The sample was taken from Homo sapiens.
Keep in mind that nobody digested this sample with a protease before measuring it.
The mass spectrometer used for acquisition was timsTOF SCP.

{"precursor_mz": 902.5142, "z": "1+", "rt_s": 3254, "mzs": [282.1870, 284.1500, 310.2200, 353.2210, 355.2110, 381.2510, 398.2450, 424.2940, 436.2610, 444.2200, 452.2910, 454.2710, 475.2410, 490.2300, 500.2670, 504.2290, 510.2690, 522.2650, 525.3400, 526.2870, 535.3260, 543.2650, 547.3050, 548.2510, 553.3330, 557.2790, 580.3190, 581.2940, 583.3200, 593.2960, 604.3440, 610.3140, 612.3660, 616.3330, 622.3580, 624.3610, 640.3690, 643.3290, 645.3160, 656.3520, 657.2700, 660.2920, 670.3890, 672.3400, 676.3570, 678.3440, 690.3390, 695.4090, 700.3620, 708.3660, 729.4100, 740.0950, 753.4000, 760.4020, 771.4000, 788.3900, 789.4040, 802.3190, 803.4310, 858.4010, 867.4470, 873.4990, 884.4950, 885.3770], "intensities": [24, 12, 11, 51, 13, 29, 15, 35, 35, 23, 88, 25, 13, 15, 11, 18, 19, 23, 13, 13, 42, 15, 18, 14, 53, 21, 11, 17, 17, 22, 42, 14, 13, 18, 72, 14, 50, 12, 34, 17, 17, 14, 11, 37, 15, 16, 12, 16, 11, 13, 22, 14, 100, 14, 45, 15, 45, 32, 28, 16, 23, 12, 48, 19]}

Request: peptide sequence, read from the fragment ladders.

A precursor at m/z 902.5142 with charge 1+ means a neutral mass of 901.507 Da.

y fragments, read from the C-terminus, starting with one water and one proton (19.018):
y(n) 522.2650: +503.2472 = unidentified residues
y(n) 593.2960: +71.0310 = A
y(n) 803.4310: +210.1350 = a mass that would fit L/I + P
The gap from the last y ion to the whole peptide (MH+) is 99.08, which corresponds to V

b series from the N-terminal end, starting value H+ (1.007):
b(n) 310.2200: +309.2127 = unidentified residues
b(n) 381.2510: +71.0310 = A
b(n) 452.2910: +71.0400 = A
b(n) 553.3330: +101.0420 = T
b(n) 640.3690: +87.0360 = S
b(n) 771.4000: +131.0310 = M
From the last b ion to the whole peptide (MH+, less water): 113.10 = L/I

Partial sequence: V[210.1350 Da]AATSML. Read L as L or I.

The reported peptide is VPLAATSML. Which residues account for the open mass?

- PL: calculated 210.137, observed 210.1350
Total: 901.494 Da calculated, 901.507 Da from the precursor.

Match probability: 0.99
Matched peaks:
- 282.1870: PLA internal
- 310.2200: b3
- 353.2210: PLAA internal
- 381.2510: b4
- 424.2940: a5
- 452.2910: b5
- 454.2710: PLAAT internal
- 522.2650: y5
- 525.3400: a6
- 535.3260: b6-H2O
- 553.3330: b6
- 593.2960: y6
- 612.3660: a7
- 622.3580: b7-H2O
- 640.3690: b7
- 753.4000: b8-H2O
- 771.4000: b8
- 803.4310: y8
- 884.4950: prec-H2O